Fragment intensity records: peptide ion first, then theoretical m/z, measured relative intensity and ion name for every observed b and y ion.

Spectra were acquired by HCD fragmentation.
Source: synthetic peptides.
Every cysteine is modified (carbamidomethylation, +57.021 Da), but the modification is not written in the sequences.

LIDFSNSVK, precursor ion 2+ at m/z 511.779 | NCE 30
147.113	2 y1+
227.175	14 b2+
246.181	1 y2+
333.213	3 y3+
342.202	5 b3+
447.256	3 y4+
534.288	8 y5+
681.357	16 y6+
796.384	100 y7+
909.468	14 y8+

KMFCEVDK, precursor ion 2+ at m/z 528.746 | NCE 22
147.113	16 y1+
260.143	2 b2+
262.140	8 y2+
361.208	4 y3+
407.211	2 b3+
490.251	2 y4+
650.281	7 y5+
696.284	4 b5+
795.353	11 b6+
797.350	58 y6+
910.380	28 b7+
928.390	100 y7+

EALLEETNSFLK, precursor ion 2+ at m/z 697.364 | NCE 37
147.113	13 y1+
201.087	100 b2+
260.197	15 y2+
314.171	33 b3+
407.265	16 y3+
427.255	2 b4+
494.297	17 y4+
608.340	11 y5+
709.388	21 y6+
838.430	25 y7+
967.473	41 y8+
1080.557	20 y9+
1193.641	4 y10+

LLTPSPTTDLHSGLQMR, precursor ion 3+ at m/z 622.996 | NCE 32
175.119	22 y1+
227.175	59 b2+
306.159	3 y2+
328.223	15 b3+
414.711	10 y7++
434.218	5 y3+
471.253	12 y8++
547.302	5 y4+
579.290	13 y10++
604.324	16 y5+
629.814	13 y11++
678.340	100 y12++
691.356	48 y6+
721.856	47 y13++
770.383	59 y14++
820.907	33 y15++
828.414	29 y7+
941.499	10 y8+
1056.526	6 y9+
1157.573	10 y10+
1258.621	3 y11+
1355.674	7 y12+
1442.706	5 y13+

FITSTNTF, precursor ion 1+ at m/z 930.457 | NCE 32
166.086	9 y1+
261.160	100 b2+
267.134	28 y2+
362.207	63 b3+
381.177	10 y3+
449.239	7 b4+
482.225	5 y4+
550.287	5 b5+
664.330	5 b6+
670.304	5 y6+
765.378	5 b7+

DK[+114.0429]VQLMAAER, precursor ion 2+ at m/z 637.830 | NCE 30
175.119	9 y1+
304.162	5 y2+
358.172	26 b2+
375.199	12 y3+
446.236	23 y4+
457.241	31 b3+
577.276	39 y5+
580.316	10 y9++
585.299	6 b4+
690.360	46 y6+
698.383	5 b5+
818.419	100 y7+
829.424	3 b6+
900.461	3 b7+
917.487	94 y8+

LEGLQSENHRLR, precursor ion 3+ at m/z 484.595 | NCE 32
175.119	5 y1+
243.134	10 b2+
288.203	2 y2+
300.155	5 b3+
348.207	4 y5++
412.728	1 y6++
456.244	8 y7++
520.273	13 y8++
576.815	6 y9++
605.326	100 y10++
669.847	43 y11++

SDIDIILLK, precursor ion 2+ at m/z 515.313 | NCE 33
147.113	22 y1+
203.066	46 b2+
260.197	29 y2+
316.150	5 b3+
373.281	34 y3+
414.284	2 y7++
431.177	15 b4+
486.365	27 y4+
544.261	6 b5+
599.449	34 y5+
657.345	4 b6+
714.476	100 y6+
827.560	48 y7+
942.587	9 y8+

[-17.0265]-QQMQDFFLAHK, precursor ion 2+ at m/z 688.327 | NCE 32
147.113	52 y1+
240.098	100 b2+
284.172	87 y2+
355.209	72 y3+
371.138	55 b3+
468.293	48 y4+
499.197	11 b4+
503.261	7 y8++
568.781	15 y9++
614.224	59 b5+
615.361	50 y5+
761.292	17 b6+
762.430	60 y6+
877.457	94 y7+
908.361	8 b7+
1005.515	29 y8+
1136.556	18 y9+

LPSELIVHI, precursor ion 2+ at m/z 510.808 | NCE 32
132.102	2 y1+
211.144	11 b2+
269.161	57 y2+
298.176	3 b3+
368.229	19 y3+
427.219	18 b4+
445.261	9 b8++
454.266	100 y8++
481.313	10 y4+
540.303	16 b5+
594.397	15 y5+
653.387	4 b6+
723.440	15 y6+
752.455	4 b7+
810.472	57 y7+
889.514	2 b8+
907.525	19 y8+